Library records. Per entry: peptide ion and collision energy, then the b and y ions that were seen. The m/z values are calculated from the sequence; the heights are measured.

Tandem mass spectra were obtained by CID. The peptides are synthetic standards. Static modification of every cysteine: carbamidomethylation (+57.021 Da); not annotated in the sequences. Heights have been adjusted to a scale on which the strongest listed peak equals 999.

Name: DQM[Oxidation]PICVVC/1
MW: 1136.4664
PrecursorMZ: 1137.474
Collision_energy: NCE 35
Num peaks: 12
377.185 2 y3
391.128 21 b3
488.181 5 b4
537.216 77 y4
601.265 70 b5
650.300 28 y5
747.353 518 y6
761.296 88 b6
860.364 525 b7
894.388 153 y7
959.432 999 b8
1022.447 28 y8

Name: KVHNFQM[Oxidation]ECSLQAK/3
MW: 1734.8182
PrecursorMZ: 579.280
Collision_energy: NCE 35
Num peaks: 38
183.118 105 b3(2+)
218.150 186 y2
228.171 118 b2
230.150 15 y4(2+)
240.140 35 b4(2+)
313.674 102 b5(2+)
346.208 237 y3
353.681 274 y6(2+)
365.230 477 b3
377.703 287 b6(2+)
418.203 33 y7(2+)
451.221 549 b7(2+)
459.293 321 y4
479.272 208 b4
491.720 251 y8(2+)
515.742 918 b8(2+)
546.325 999 y5
555.750 480 y9(2+)
595.758 245 b9(2+)
626.341 235 b5
629.284 434 y10(2+)
639.274 151 b10(2+)
686.305 700 y11(2+)
695.816 299 b11(2+)
706.355 943 y6
754.399 839 b6
754.835 839 y12(2+)
759.845 522 b12(2+)
795.364 469 b13(2+)
804.369 278 y13(2+)
835.398 735 y7
901.435 51 b7
982.433 408 y8
1030.477 65 b8
1110.492 44 y9
1257.560 8 y10
1277.540 2 b10
1371.603 4 y11

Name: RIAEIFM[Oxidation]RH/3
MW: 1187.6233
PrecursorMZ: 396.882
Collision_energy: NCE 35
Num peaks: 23
156.077 373 y1
171.118 2 b3(2+)
230.110 31 y3(2+)
235.640 18 b4(2+)
270.192 38 b2
292.182 19 b5(2+)
303.644 417 y4(2+)
312.178 96 y2
341.230 152 b3
365.716 15 b6(2+)
439.234 12 b7(2+)
459.213 555 y3
460.226 282 y7(2+)
470.272 999 b4
516.768 754 y8(2+)
517.284 783 b8(2+)
583.356 642 b5
606.282 354 y4
719.366 20 y5
730.425 42 b6
848.408 2 y6
877.460 8 b7
919.445 8 y7

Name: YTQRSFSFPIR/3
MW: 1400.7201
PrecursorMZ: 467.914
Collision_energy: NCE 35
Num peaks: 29
175.119 34 y1
193.132 137 y3(2+)
265.118 211 b2
266.666 120 y4(2+)
275.143 63 b4(2+)
288.203 49 y2
310.182 52 y5(2+)
318.659 23 b5(2+)
383.716 265 y6(2+)
385.256 972 y3
392.193 239 b6(2+)
393.177 12 b3
427.232 184 y7(2+)
435.709 154 b7(2+)
505.283 137 y8(2+)
509.243 174 b8(2+)
532.324 289 y4
549.278 58 b4
557.769 17 b9(2+)
569.312 999 y9(2+)
614.311 8 b10(2+)
619.356 926 y5
619.836 926 y10(2+)
636.310 45 b5
766.425 37 y6
783.378 112 b6
853.457 32 y7
870.410 84 b7
1017.479 42 b8

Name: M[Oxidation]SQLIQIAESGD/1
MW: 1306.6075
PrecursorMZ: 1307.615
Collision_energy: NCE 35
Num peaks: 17
363.133 5 b3
407.141 5 y4
476.217 61 b4
478.178 27 y5
589.301 163 b5
591.262 39 y6
717.360 247 b6
719.321 375 y7
830.444 866 b7
832.405 128 y8
901.481 557 b8
945.489 57 y9
1030.524 999 b9
1073.547 66 y10
1117.556 947 b10
1160.579 5 y11
1174.577 330 b11

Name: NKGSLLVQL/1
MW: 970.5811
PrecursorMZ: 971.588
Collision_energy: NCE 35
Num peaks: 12
300.167 4 b3
359.229 10 y3
387.199 9 b4
472.313 14 y4
500.283 96 b5
585.397 34 y5
613.367 293 b6
672.429 5 y6
712.435 999 b7
729.451 51 y7
840.494 571 b8
857.545 60 y8

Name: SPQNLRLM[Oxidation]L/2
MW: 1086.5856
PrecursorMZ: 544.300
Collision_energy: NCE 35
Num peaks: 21
185.092 74 b2
274.665 2 y4(2+)
279.137 149 y2
313.151 33 b3
331.207 8 y5(2+)
388.228 10 y6(2+)
392.221 262 y3
405.235 77 b7(2+)
427.194 155 b4
452.258 316 y7(2+)
478.753 999 b8(2+)
500.784 994 y8(2+)
540.278 1 b5
548.323 67 y4
661.407 354 y5
696.379 342 b6
775.449 632 y6
809.463 253 b7
903.508 303 y7
956.498 32 b8
1000.561 8 y8

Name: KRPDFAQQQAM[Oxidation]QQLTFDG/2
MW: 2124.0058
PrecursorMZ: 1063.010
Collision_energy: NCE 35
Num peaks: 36
338.135 8 y3
382.256 3 b3
439.182 8 y4
497.283 129 b4
550.286 11 b9(2+)
552.266 22 y5
644.352 72 b5
659.322 13 b11(2+)
680.325 34 y6
715.389 76 b6
723.351 22 b12(2+)
787.381 111 b13(2+)
808.384 40 y7
843.447 232 b7
843.923 232 b14(2+)
894.446 197 b15(2+)
955.419 78 y8
967.981 305 b16(2+)
971.506 172 b8
998.963 424 y17(2+)
1025.494 999 b17(2+)
1026.456 144 y9
1099.564 94 b9
1154.515 26 y10
1170.601 86 b10
1282.573 23 y11
1317.637 73 b11
1410.632 8 y12
1445.695 86 b12
1481.669 15 y13
1573.754 28 b13
1628.737 61 y14
1686.838 17 b14
1787.886 4 b15
1840.817 52 y16
1996.918 3 y17

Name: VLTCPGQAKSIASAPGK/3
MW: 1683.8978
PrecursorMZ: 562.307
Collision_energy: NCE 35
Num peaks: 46
151.097 1 y3(2+)
186.616 9 y4(2+)
204.134 3 y2
213.160 101 b2
230.132 2 y5(2+)
265.650 2 y6(2+)
301.187 37 y3
314.207 30 b3
322.192 4 y7(2+)
365.708 11 y8(2+)
372.224 12 y4
429.756 21 y9(2+)
459.256 32 y5
465.274 29 y10(2+)
474.238 24 b4
478.255 7 b9(2+)
521.771 21 b10(2+)
529.304 71 y11(2+)
530.293 149 y6
557.814 2 y12(2+)
571.291 2 b5
578.313 39 b11(2+)
606.341 319 y13(2+)
613.832 9 b12(2+)
628.312 3 b6
643.377 27 y7
657.348 18 b13(2+)
686.356 249 y14(2+)
692.866 4 b14(2+)
730.409 68 y8
736.880 999 y15(2+)
756.371 10 b7
769.903 28 b16(2+)
793.422 73 y16(2+)
827.408 8 b8
858.504 4 y9
929.541 3 y10
955.503 2 b9
1042.535 2 b10
1057.600 1 y11
1114.621 1 y12
1155.619 1 b11
1211.674 1 y13
1226.656 1 b12
1371.705 1 y14
1384.725 1 b14